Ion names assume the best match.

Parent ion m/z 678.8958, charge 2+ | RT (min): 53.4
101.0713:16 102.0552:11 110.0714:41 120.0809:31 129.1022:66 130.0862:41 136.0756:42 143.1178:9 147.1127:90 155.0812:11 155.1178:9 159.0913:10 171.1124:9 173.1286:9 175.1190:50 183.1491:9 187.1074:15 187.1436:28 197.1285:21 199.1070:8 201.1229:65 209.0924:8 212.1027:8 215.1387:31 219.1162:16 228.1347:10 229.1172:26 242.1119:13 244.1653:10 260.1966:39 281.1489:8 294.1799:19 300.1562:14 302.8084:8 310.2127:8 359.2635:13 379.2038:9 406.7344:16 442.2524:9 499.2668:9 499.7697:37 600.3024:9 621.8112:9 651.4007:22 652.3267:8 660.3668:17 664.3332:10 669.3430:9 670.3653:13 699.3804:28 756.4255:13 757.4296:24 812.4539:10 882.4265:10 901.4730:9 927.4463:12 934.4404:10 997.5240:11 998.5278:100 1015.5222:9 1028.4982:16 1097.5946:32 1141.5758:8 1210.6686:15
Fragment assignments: y(1) at 147.1127 | y(2) at 260.1966 | y(3) at 359.2635 | b(4) at 499.2668 | b(5) at 600.3024 | b(6) at 699.3804 | b(7) at 812.4539 | b(7)^2 at 406.7344 | b(8)^2 at 442.2524 | b(9) at 998.5278 | b(9)^2 at 499.7697 | b(10) at 1097.5946 | b(11) at 1210.6686 | y(1)-18 at 129.1022 | y(1)-17 at 130.0862 | int(LAD) at 300.1562 | imm. E at 102.0552
Candidate: REVNTVLADVIK
Conf.: very strong
Chemical formula: C59H105N17O19
Calculated mass: 1355.7773 Da
Error: -0.2 ppm
Share of listed intensity explained: 41%
Bonds covered: 8 of 11
Source protein: VPS35 endosomal protein-sorting factor-like (Vps35l, Q8BWQ6)
Measured neutral mass: 1355.777 Da

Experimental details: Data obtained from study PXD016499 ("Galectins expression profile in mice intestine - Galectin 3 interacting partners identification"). The sample was sourced from Mus musculus. Conditions of this sample: strain: C57BL/6; material: jejunum enterocytes. Proteins were proteolysed with trypsin. The experiment used HCD for fragmentation.